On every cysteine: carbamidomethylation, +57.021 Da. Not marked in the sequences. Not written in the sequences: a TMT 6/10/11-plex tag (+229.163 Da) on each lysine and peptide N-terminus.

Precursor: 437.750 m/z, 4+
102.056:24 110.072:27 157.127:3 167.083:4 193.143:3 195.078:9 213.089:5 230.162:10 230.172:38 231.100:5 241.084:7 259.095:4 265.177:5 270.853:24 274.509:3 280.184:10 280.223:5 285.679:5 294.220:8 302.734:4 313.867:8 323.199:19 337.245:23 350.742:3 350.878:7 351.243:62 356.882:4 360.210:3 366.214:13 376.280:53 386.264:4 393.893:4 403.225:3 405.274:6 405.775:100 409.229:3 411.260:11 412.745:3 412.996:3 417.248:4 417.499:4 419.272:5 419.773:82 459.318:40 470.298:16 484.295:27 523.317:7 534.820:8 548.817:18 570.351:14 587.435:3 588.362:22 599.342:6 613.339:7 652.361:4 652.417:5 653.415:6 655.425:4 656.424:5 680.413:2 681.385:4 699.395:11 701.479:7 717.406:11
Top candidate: KNHEEEM[+15.9949]K (confidence 0.99)
PTMs: oxidation on M7
Elemental formula: C66[13C]12H129N16[15N]3O23S
Calculated mass: 1746.9543 Da
Matched intensity: 60%
Bond coverage: 7 of 7
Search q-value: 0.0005
Source protein: Keratin, type I cytoskeletal 10 (KRT10, P13645)
Order not shown by the fragments: none
Ion assignments:
- 102.056: E immonium
- 110.072: H immonium
- 230.172: tag ion
- 231.100: internal EE-CO
- 241.084: internal EE-H2O
- 259.095: internal EE
- 280.184: b3+++
- 294.220: b1++
- 323.199: b4+++
- 351.243: b2++
- 366.214: b5+++
- 376.280: y1
- 409.229: b6+++
- 411.260: b3-NH3++
- 419.773: b3++
- 459.318: y2-CH4SO
- 484.295: b4++
- 523.317: y2
- 548.817: b5++
- 587.435: b1
- 588.362: y3-CH4SO
- 613.339: b6++
- 652.361: y3
- 701.479: b2
- 717.406: y4-CH4SO

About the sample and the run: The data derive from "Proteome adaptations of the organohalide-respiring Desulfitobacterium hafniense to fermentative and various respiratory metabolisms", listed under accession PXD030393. Taxonomy: Desulfitobacterium hafniense DCB-2. Recorded for this sample: strain: DCB-2; material: cells; extract: OFF-Gel peptide fraction; fraction: 05. Proteolysis: trypsin. MS2 spectra: HCD, acquired on Orbitrap Fusion Lumos.